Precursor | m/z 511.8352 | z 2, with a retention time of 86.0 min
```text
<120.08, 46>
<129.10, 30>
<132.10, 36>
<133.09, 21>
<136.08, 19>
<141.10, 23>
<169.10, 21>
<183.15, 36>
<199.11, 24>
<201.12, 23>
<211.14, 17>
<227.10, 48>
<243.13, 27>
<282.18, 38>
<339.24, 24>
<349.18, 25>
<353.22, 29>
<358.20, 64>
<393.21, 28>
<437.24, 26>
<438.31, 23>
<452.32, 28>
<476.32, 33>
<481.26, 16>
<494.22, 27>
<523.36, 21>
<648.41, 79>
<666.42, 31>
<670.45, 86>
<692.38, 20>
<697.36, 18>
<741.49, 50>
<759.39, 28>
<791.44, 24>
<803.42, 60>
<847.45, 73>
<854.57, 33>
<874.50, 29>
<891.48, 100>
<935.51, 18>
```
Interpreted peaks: a(2) (141.10), b(2) (169.10), y(2)-H2O (201.12), b(3) (282.18), internal PLK (339.24), b(4) (353.22), internal PLKI (452.32), y(9) 2+ (476.32), y(6) (670.45), y(7) (741.49), y(8) (854.57)
Peptide: APIAPLKITV [fairly high, 90%]
Mass error: +2.2 ppm
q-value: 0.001
Protein's organism: Homo sapiens
Neutral mass: 1021.656 Da

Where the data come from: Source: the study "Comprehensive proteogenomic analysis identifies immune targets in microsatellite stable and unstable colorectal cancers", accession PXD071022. Species sampled: Homo sapiens. Sample details: material: primary tumor tissue (colon); clinical group: colorectal adenocarcinoma; extract: HLA class I peptides (W6/32 immunoprecipitation). The peptides were measured without protease digestion. Instrument for these spectra: Orbitrap Ascend.